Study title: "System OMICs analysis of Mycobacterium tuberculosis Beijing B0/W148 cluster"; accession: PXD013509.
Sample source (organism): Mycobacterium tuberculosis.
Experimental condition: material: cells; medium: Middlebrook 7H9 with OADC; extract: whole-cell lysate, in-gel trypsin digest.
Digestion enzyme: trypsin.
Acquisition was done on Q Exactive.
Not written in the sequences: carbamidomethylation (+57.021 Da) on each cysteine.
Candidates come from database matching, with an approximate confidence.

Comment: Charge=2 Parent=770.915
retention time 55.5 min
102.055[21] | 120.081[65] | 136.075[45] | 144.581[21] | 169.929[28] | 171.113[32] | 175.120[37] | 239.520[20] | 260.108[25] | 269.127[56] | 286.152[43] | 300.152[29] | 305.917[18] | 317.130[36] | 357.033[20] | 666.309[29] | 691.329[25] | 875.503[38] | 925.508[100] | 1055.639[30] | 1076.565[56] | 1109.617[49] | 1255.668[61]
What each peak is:
- y1+ +R, 175.120
- y8+, 875.503
- y12+, 1255.668
- b2+ +ER, 286.152
- b6+, 666.309
- b2-NH3+, 269.127
- a1+, 102.055
- F immonium, 120.081
Likeliest peptide: ERPPADQLAAFLGR (possible)
Measured neutral mass: 1539.815 Da